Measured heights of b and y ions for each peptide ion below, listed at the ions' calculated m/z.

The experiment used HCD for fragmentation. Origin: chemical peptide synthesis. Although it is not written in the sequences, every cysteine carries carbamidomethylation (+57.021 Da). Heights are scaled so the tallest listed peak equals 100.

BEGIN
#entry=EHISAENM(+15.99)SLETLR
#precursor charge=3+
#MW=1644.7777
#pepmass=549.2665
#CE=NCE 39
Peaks
175.119(40.8) = y1,267.109(73.5) = b2,288.203(12.6) = y2,380.193(49.0) = b3,389.251(47.4) = y3,467.225(7.6) = b4,518.293(100.0) = y4,538.262(12.9) = b5,631.377(46.9) = y5,667.305(21.8) = b6
718.409(61.2) = y6,781.348(22.8) = b7
END

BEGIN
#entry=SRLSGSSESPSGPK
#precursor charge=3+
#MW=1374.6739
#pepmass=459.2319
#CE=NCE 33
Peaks
147.113(23.3) = y1,243.140(33.7) = y5 2+,244.166(22.0) = y2,301.187(31.4) = y3,388.219(22.3) = y4,444.257(10.3) = b4,485.272(82.8) = y5,501.278(30.1) = b5,538.254(22.5) = b11 2+,572.304(100.0) = y6
588.310(47.6) = b6,675.342(28.8) = b7,701.346(39.5) = y7,788.378(17.0) = y8,804.385(21.0) = b8
END

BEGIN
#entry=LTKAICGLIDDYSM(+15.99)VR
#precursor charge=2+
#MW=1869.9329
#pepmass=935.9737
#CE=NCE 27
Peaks
175.119(11.3) = y1,343.234(22.8) = b3,414.271(62.7) = b4,527.355(46.2) = b5,671.318(29.1) = y5,687.386(26.2) = b6,786.345(38.8) = y6,828.908(89.3) = y14 2+,857.491(26.3) = b8,879.432(25.4) = y15 2+
901.372(45.5) = y7,970.575(22.6) = b9,1014.456(49.7) = y8,1085.602(8.7) = b10,1127.540(9.0) = y9,1184.562(57.2) = y10,1200.629(8.0) = b11,1344.592(100.0) = y11,1457.676(51.5) = y12,1528.713(38.2) = y13
END

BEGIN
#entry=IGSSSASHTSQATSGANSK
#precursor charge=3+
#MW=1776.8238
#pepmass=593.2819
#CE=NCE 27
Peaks
147.113(1.9) = y1,171.113(23.2) = b2,258.145(6.6) = b3,282.143(1.7) = y6 2+,348.188(2.0) = y3,432.209(2.2) = b5,432.215(2.2) = y9 2+,476.246(7.1) = y5,557.760(3.7) = b12 2+,563.278(11.5) = y6
594.784(4.3) = y12 2+,638.300(6.6) = y13 2+,664.326(15.4) = y7,673.818(9.1) = y14 2+,717.334(17.0) = y15 2+,735.363(7.4) = y8,760.850(21.1) = y16 2+,804.366(55.4) = y17 2+,832.877(100.0) = y18 2+,863.422(4.8) = y9
950.454(3.8) = y10,1051.501(4.1) = y11
END

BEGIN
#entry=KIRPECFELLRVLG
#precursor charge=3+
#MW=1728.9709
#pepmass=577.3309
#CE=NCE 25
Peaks
189.123(81.9) = y2,335.734(11.3) = y6 2+,392.710(31.2) = b6 2+,444.293(27.3) = y4,466.245(56.7) = b7 2+,530.766(100.0) = b8 2+,557.377(76.6) = y5,587.308(57.3) = b9 2+,666.853(19.2) = y11 2+,670.461(87.3) = y6
721.900(12.9) = b11 2+,744.903(42.9) = y12 2+,771.435(44.2) = b12 2+,799.504(57.0) = y7,801.445(91.4) = y13 2+,931.482(14.0) = b7
END

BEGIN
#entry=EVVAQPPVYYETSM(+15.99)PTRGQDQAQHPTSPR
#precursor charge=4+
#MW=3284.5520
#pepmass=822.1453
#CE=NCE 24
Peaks
229.118(44.2) = b2,328.187(31.1) = b3,399.224(19.7) = b4,511.262(5.7) = y9 2+,527.282(23.5) = b5,557.304(6.3) = y5,768.354(6.2) = y20 3+,822.708(54.5) = y21 3+,888.082(7.2) = y23 3+,911.934(3.0) = y16 2+
920.433(100.0) = y24 3+,1005.470(3.6) = b27 3+,1005.974(4.5) = y18 2+,1021.517(4.8) = y9,1070.495(3.7) = y19 2+,1152.027(3.0) = y20 2+,1233.559(5.1) = y21 2+,1380.146(6.9) = y24 2+
END

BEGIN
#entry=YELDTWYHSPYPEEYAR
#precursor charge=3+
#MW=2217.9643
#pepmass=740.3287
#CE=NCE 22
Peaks
175.119(0.9) = y1,246.156(0.5) = y2,293.113(72.5) = b2,382.682(19.2) = y6 2+,406.197(7.3) = b3,409.219(1.5) = y3,464.214(0.4) = y7 2+,512.740(3.3) = y8 2+,521.224(5.3) = b4,538.262(2.6) = y4
554.740(1.4) = b8 2+,556.256(2.6) = y9 2+,598.256(4.3) = b9 2+,622.272(2.0) = b5,624.786(5.6) = y10 2+,646.783(1.8) = b10 2+,667.305(2.1) = y5,706.318(8.0) = y11 2+,728.314(7.9) = b11 2+,764.357(24.3) = y6
776.841(0.7) = b12 2+,799.357(8.8) = y12 2+,808.351(1.4) = b6,841.362(1.8) = b13 2+,849.881(16.3) = y13 2+,905.883(0.4) = b14 2+,907.394(32.5) = y14 2+,927.421(1.8) = y7,963.936(100.0) = y15 2+,971.415(0.5) = b7
1024.473(9.4) = y8,1028.458(13.2) = y16 2+,1108.473(0.9) = b8,1111.505(4.5) = y9,1195.505(1.4) = b9,1248.564(1.7) = y10,1292.558(0.4) = b10,1411.628(0.3) = y11,1455.622(3.3) = b11
END

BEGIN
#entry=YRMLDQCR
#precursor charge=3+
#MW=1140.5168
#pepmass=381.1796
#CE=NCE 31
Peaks
175.119(79.2) = y1,226.110(3.5) = b3 2+,320.172(100.0) = b2,335.150(51.5) = y2,340.165(2.9) = b5 2+,451.212(50.6) = b3,463.208(57.9) = y3,489.734(3.8) = y7 2+,564.296(17.4) = b4,578.235(36.1) = y4
679.323(22.4) = b5,691.319(3.8) = y5
END

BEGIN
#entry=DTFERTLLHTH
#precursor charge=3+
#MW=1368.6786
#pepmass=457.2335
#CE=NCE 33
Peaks
129.066(3.7) = y2 2+,156.077(100.0) = y1,197.595(4.1) = y3 2+,217.082(12.9) = b2,254.137(4.1) = y4 2+,257.124(28.7) = y2,394.183(10.8) = y3,439.254(4.0) = y7 2+,503.775(14.4) = y8 2+,507.267(6.9) = y4
577.309(34.5) = y9 2+,620.352(2.1) = y5,627.833(2.5) = y10 2+,649.294(1.5) = b5,750.342(2.5) = b6,863.426(1.2) = b7,976.510(1.2) = b8
END

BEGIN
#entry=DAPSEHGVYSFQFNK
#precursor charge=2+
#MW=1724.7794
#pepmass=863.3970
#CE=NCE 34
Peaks
147.113(63.0) = y1,187.071(15.3) = b2,261.156(100.0) = y2,284.124(13.4) = b3,371.156(3.9) = b4,408.224(68.3) = y3,522.225(9.1) = b10 2+,536.283(19.7) = y4,613.801(25.5) = y10 2+,637.258(28.0) = b6
678.323(10.6) = y11 2+,683.351(19.1) = y5,694.279(27.9) = b7,721.839(5.9) = y12 2+,770.365(69.1) = y13 2+,770.383(69.1) = y6,793.348(32.3) = b8,805.884(15.5) = y14 2+,933.446(26.1) = y7,956.411(15.8) = b9
1032.515(11.1) = y8,1043.443(12.4) = b10,1089.536(36.2) = y9,1190.511(9.0) = b11,1226.595(13.2) = y10,1318.570(8.9) = b12
END

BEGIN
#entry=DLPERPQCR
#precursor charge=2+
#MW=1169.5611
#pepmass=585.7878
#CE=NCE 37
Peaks
175.119(8.5) = y1,229.118(2.4) = b2,280.634(0.7) = y4 2+,326.171(0.3) = b3,335.150(1.6) = y2,358.685(13.9) = y5 2+,423.206(1.0) = y6 2+,455.214(0.9) = b4,471.732(21.1) = y7 2+,528.274(100.0) = y8 2+
560.261(24.6) = y4,611.315(2.5) = b5,708.367(0.2) = b6,716.362(0.3) = y5,836.426(0.8) = b7,845.405(0.4) = y6,942.457(1.1) = y7,996.457(0.9) = b8
END

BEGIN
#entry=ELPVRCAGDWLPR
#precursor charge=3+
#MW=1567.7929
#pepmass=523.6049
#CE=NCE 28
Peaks
136.589(0.2) = y2 2+,175.119(1.8) = y1,243.134(6.5) = b2,272.172(10.5) = y2,286.171(1.9) = y4 2+,343.685(0.4) = y5 2+,385.256(7.8) = y3,565.780(10.0) = y9 2+,571.335(13.3) = y4,615.314(6.9) = y10 2+
663.840(100.0) = y11 2+,686.362(3.4) = y5,720.382(0.4) = y12 2+,743.383(6.7) = y6,814.421(0.4) = y7,974.451(0.9) = y8,998.472(0.4) = b9
END

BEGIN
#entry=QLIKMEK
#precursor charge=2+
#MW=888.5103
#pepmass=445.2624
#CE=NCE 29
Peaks
147.113(74.7) = y1,242.150(18.5) = b2,268.149(2.2) = y4 2+,276.155(33.7) = y2,324.691(19.3) = y5 2+,355.234(5.9) = b3,372.210(10.7) = b6 2+,381.233(8.7) = y6 2+,407.196(83.6) = y3,535.291(92.4) = y4
614.369(4.0) = b5,648.375(100.0) = y5,743.412(23.5) = b6,761.459(21.5) = y6
END